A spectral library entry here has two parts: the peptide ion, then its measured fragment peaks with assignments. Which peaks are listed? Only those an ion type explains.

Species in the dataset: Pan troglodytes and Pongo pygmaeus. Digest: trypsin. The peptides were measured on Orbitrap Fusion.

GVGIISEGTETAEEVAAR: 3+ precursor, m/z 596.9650
175.12 <54> [y1],
229.13 <26> [y2-NH3],
327.20 <29> [b4],
416.27 <49> [y4],
545.30 <59> [y5],
674.35 <100> [y6],
745.38 <30> [y7],
846.43 <50> [y8],
957.46 <21> [y9-H2O],
975.48 <47> [y9],
1133.52 <25> [y11]
Match confidence: 0.99

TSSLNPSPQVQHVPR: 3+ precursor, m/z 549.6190
161.09 <20> [a2],
171.08 <5> [b2-H2O],
173.13 <10> [int SL-CO],
189.09 <12> [b2],
201.12 <6> [int SL],
212.10 <4> [int NP],
226.12 <4> [int PQ],
228.13 <5> [int LN],
237.13 <3> [int HV],
258.11 <12> [b3-H2O],
272.17 <11> [y2],
276.12 <3> [b3],
371.19 <5> [b4-H2O],
371.24 <5> [y3],
486.22 <4> [b5-NH3],
508.30 <9> [y4],
629.82 <4> [b12-H2O++],
629.84 <7> [y11++],
636.36 <13> [y5],
735.42 <4> [y6],
960.54 <100> [y8],
1047.57 <3> [y9],
1126.62 <4> [y10-H2O],
1144.62 <58> [y10],
1241.63 <6> [y11-NH3],
1458.79 <6> [y13]
Match confidence: 0.99